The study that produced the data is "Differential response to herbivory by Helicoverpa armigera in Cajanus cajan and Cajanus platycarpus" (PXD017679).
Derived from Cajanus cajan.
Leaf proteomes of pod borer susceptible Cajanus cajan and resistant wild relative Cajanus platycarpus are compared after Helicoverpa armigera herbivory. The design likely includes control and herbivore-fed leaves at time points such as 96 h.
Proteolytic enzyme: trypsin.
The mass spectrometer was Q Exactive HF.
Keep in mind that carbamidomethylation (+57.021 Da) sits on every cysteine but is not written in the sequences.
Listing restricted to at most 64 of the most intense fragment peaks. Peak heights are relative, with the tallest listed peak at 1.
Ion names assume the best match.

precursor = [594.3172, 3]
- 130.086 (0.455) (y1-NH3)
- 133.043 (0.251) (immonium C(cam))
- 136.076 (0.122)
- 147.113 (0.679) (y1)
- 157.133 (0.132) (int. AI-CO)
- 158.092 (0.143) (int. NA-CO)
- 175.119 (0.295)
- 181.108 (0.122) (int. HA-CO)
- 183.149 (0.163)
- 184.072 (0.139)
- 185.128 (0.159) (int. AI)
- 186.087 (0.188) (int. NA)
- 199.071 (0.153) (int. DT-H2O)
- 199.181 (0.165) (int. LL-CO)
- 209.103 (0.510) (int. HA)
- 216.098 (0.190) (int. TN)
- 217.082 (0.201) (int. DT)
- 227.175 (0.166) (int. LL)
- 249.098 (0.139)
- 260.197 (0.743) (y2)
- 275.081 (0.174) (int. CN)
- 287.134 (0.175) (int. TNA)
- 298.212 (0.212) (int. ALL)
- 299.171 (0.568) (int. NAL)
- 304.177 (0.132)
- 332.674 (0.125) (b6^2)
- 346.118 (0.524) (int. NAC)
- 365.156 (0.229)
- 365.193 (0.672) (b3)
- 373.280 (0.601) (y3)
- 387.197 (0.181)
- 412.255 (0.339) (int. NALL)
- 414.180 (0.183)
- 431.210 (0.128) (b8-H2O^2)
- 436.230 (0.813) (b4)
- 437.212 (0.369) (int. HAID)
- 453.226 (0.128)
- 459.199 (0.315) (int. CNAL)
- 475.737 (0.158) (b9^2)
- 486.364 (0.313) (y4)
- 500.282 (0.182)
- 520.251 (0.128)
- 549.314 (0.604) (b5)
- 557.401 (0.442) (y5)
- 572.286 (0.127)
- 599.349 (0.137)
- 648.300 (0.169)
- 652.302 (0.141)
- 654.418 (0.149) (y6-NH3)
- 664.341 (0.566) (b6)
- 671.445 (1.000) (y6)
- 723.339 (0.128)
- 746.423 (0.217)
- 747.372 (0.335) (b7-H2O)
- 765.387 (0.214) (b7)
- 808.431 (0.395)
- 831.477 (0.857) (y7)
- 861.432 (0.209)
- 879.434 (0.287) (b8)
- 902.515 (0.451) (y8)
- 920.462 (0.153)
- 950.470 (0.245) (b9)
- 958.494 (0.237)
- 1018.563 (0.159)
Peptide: VQHAIDTNACNALLLK
Est. probability: 99%
Modified residues: only the fixed ones
Elemental formula: C76H129N23O24S
Calculated mass: 1779.9302 Da
Error: -0.2 ppm
Share of listed intensity explained: 78%
Backbone bonds with an ion: 13 of 15
Species: Cajanus cajan
Observed mass: 1779.930 Da